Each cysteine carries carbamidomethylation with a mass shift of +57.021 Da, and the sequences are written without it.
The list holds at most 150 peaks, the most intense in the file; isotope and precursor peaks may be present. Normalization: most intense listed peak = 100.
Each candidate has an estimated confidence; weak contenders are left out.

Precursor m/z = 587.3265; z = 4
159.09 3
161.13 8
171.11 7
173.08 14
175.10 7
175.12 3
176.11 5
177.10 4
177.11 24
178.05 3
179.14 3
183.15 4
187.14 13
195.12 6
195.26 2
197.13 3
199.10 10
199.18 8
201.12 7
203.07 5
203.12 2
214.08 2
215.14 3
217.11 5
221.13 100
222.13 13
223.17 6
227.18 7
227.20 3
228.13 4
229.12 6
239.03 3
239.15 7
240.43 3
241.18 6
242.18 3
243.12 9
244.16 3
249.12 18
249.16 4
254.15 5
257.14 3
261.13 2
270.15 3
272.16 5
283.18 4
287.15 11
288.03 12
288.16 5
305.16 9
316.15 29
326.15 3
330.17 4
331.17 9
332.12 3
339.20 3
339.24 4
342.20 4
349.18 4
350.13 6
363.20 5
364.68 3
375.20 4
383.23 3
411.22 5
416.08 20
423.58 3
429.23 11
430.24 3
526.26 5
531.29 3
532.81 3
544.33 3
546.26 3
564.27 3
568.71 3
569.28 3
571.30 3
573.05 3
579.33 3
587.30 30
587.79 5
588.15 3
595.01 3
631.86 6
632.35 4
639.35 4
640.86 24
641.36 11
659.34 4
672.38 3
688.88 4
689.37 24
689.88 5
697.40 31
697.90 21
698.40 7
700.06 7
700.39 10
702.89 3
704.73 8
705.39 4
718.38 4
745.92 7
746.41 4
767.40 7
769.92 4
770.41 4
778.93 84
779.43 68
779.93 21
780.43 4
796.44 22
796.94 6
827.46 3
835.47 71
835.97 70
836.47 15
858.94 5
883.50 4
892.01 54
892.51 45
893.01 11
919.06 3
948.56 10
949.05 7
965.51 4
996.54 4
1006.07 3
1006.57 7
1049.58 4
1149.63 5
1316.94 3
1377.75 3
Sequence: TFSDILLYIQRTKQLYSTR
Confidence: 0.99
Elemental formula: C107H172N28O31; Calculated mass: 2345.2743 Da; Precursor error: +1.1 ppm; Source protein: Eukaryotic translation initiation factor 3 subunit L (eIF3l, Q9VTU4); Location: 306-324; Organism: Drosophila melanogaster; Observed mass: 2345.277 Da
Labelled peaks: 175.12 (y1), 199.18 (int(IL-CO)), 201.12 (int(DI-CO)), 203.07 (int(SD)), 221.13 (a2), 222.13 (a2 isotope), 227.18 (int(IL)), 229.12 (int(DI)), 249.12 (b2), 316.15 (int(SDI)), 332.12 (int(FSD-H2O)), 342.20 (int(DIL)), 350.13 (int(FSD)), 363.20 (y3), 375.20 (y6-H2O²⁺), 429.23 (int(SDIL)), 430.24 (int(SDIL) isotope), 526.26 (y4), 546.26 (b5-H2O), 564.27 (b5), 595.01 (y14³⁺), 639.35 (y5), 640.86 (y10²⁺), 641.36 (y10²⁺ isotope), 659.34 (b6-H2O), 688.88 (y11-NH3²⁺), 697.40 (y11²⁺), 697.90 (y11²⁺ isotope), 698.40 (y11²⁺ 2nd isotope), 700.06 (y17³⁺), 700.39 (y17³⁺ isotope), 767.40 (y6), 769.92 (y12-H2O²⁺), 770.41 (y12-NH3²⁺), 778.93 (y12²⁺), 779.43 (y12²⁺ isotope), 779.93 (y12²⁺ 2nd isotope), 780.43 (y12²⁺ 3rd isotope), 835.47 (y13²⁺), 835.97 (y13²⁺ isotope), 836.47 (y13²⁺ 2nd isotope), 883.50 (y14-NH3²⁺), 892.01 (y14²⁺), 892.51 (y14²⁺ isotope), 893.01 (y14²⁺ 2nd isotope), 948.56 (y15²⁺), 949.05 (y15²⁺ isotope), 996.54 (y8), 1006.07 (y16²⁺), 1006.57 (y16²⁺ isotope), 1049.58 (y17²⁺)

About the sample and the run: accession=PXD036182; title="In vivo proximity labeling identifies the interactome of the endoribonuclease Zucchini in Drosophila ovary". Species of origin: Drosophila melanogaster. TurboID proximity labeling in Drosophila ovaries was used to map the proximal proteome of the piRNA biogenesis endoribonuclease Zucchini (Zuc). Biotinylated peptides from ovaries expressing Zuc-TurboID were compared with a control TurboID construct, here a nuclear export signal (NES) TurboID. The sample: material: ovary; extract: streptavidin-enriched biotinylated peptides. Enzymatic digestion was performed using trypsin. Instrument used: Orbitrap Eclipse. Fragmentation used: HCD.